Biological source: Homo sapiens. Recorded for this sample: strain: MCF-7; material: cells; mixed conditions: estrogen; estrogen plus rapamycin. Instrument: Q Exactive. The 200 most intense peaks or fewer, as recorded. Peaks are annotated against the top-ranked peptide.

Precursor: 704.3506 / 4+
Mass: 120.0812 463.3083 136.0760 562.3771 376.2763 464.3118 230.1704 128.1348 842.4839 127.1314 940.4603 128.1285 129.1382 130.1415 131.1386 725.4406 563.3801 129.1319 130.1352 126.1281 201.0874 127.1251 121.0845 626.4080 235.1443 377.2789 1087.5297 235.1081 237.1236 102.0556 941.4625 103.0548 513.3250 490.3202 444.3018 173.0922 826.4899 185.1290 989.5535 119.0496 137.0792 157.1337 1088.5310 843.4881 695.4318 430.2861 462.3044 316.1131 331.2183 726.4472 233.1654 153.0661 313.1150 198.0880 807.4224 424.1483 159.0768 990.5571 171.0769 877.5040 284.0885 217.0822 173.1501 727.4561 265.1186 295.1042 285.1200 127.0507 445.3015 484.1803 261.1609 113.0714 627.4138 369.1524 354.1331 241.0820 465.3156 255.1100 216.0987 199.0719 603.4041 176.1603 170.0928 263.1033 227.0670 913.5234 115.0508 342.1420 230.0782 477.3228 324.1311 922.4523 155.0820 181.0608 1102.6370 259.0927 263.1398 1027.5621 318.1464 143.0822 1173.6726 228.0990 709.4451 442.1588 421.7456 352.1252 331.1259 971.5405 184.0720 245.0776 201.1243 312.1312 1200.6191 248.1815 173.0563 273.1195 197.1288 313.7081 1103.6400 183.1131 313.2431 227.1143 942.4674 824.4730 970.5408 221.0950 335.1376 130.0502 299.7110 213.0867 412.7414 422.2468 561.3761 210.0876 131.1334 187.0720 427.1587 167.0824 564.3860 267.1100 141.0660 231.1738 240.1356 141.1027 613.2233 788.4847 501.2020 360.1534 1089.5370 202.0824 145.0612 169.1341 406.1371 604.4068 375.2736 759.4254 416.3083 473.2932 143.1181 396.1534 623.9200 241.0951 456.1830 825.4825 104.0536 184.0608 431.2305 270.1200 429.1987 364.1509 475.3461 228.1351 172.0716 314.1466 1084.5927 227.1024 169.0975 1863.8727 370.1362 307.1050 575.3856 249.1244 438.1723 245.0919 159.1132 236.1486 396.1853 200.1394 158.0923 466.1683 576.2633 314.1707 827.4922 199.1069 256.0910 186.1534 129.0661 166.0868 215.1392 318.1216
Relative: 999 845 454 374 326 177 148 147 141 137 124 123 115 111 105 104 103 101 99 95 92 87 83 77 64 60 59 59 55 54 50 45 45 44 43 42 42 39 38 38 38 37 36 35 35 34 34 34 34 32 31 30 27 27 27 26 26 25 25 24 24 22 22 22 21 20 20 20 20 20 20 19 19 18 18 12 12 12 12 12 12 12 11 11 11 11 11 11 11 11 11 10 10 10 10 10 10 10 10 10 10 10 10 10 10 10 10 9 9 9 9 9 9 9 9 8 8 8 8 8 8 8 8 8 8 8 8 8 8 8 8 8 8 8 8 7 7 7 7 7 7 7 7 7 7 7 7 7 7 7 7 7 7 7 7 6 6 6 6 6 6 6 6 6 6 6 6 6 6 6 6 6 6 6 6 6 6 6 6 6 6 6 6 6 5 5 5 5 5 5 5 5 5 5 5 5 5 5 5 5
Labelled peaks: 102.0556 is immonium E; 115.0508 is internal GG; 120.0812 is immonium F; 121.0845 is immonium F+i; 126.1281 is tag reporter; 127.0507 is internal GS-H2O; 127.1251 is tag reporter; 127.1314 is tag reporter; 128.1285 is tag reporter; 128.1348 is tag reporter; 129.1319 is tag reporter; 129.1382 is tag reporter; 130.1352 is tag reporter; 130.1415 is tag reporter; 131.1334 is tag reporter; 131.1386 is tag reporter; 136.0760 is immonium Y; 137.0792 is immonium Y+i; 141.0660 is internal GT-H2O; 145.0612 is internal GS; 157.1337 is internal LA-CO; 159.0768 is internal GT; 172.0716 is internal GGG; 173.0563 is internal DG; 173.0922 is internal AE-CO; 184.0720 is internal GGS-H2O; 185.1290 is internal LA; 197.1288 is internal LT-H2O; 198.0880 is internal GGT-H2O; 199.0719 is internal TD-H2O; 201.0874 is internal AE; 202.0824 is internal GGS; 215.1392 is internal LT; 216.0987 is internal GGT; 217.0822 is internal TD; 227.0670 is internal ED-H2O; 230.0782 is internal DGG; 230.1704 is tag ion; 231.1738 is tag ion+i; 233.1654 is internal FL-CO; 235.1081 is internal DF-CO; 235.1443 is internal YV-CO; 236.1486 is internal YV-CO+i; 237.1236 is internal TY-CO; 245.0776 is internal ED; 261.1609 is internal FL; 263.1033 is internal DF; 263.1398 is internal YV; 265.1186 is internal TY; 273.1195 is internal GGTG; 314.1707 is internal LAE; 316.1131 is internal AED; 331.1259 is internal DGGT; 331.2183 is b1; 364.1509 is internal TDF; 376.2763 is y1; 377.2789 is y1+i; 416.3083 is a2; 429.1987 is internal LAED; 444.3018 is b2; 445.3015 is y2-H2O; 463.3083 is y2; 464.3118 is y2+i; 465.3156 is y2+2i; 513.3250 is b3-H3PO4; 562.3771 is y3; 563.3801 is y3+i; 564.3860 is y3+2i; 626.4080 is b4-H3PO4; 627.4138 is b4-H3PO4+i; 725.4406 is y4; 726.4472 is y4+i; 727.4561 is y4+2i; 807.4224 is b5-H2O; 826.4899 is y5; 827.4922 is y5+i; 842.4839 is b6-H3PO4; 843.4881 is b6-H3PO4+i; 913.5234 is y6; 922.4523 is b6-H2O; 940.4603 is b6; 941.4625 is b6+i; 942.4674 is b6+2i; 970.5408 is y7; 971.5405 is y7+i; 989.5535 is b7-H3PO4; 990.5571 is b7-H3PO4+i; 1027.5621 is y8; 1084.5927 is y9; 1087.5297 is b7; 1088.5310 is b7+i; 1089.5370 is b7+2i; 1102.6370 is b8-H3PO4; 1103.6400 is b8-H3PO4+i; 1173.6726 is b9-H3PO4; 1200.6191 is b8
Plausible peptides:
* (tmt)-TIS(ph)LTDFLAEDGGTGGGSTYVSK(tmt) (0.98)
Mods: a TMT 6/10/11-plex tag on the N-terminus, phosphorylation on S3 and a TMT 6/10/11-plex tag on K23; Molecular formula: C114[13C]8H195N26[15N]2O45P; Calculated monoisotopic mass: 2813.3778 Da; Mass error: -1.6 ppm; Matched intensity: 85%; Backbone bonds with an ion: 14 of 22; From protein: Eukaryotic translation initiation factor 4B (EIF4B, P23588); Taxon: Homo sapiens